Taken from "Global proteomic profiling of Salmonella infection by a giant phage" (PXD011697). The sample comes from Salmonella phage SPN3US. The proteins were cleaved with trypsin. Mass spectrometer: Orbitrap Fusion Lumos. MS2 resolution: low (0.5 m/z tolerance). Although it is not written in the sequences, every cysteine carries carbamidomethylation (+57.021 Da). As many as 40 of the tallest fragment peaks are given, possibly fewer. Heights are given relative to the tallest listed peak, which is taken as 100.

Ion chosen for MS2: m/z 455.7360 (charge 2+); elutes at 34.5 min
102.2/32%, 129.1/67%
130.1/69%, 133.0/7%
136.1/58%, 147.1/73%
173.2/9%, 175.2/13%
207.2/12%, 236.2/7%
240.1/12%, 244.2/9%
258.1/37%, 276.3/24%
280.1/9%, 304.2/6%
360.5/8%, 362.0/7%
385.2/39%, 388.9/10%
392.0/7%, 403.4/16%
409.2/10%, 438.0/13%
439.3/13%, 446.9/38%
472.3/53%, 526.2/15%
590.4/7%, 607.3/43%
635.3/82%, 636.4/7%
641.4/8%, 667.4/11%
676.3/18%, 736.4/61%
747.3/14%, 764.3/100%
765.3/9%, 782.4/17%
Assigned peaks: 147.1: y1 +K, 276.3: y2 +E, 439.3: y3 +Y, 526.2: y4 +S, 641.4: y5 +D, 385.2: b3 +RLD, 472.3: b4 +S, 635.3: b5 +Y, 764.3: b6 +E, 258.1: y2-H2O, 747.3: b6-NH3, 129.1: a1, 446.9: precursor-H2O++, 136.1: immonium Y, 636.4: b5 isotope, 765.3: b6 isotope
Interpretation: RLDSYEK
Match confidence: confident, 99%
Close rivals: nothing close
PTMs: none | Molecular formula: C39H63N11O14 | Calculated monoisotopic mass: 909.4556 Da | Mass error: +2.0 ppm | Matched intensity: 61% | Bonds covered: 5 of 6 | Observed mass: 909.457 Da | Stretches of unproven order: R1-L2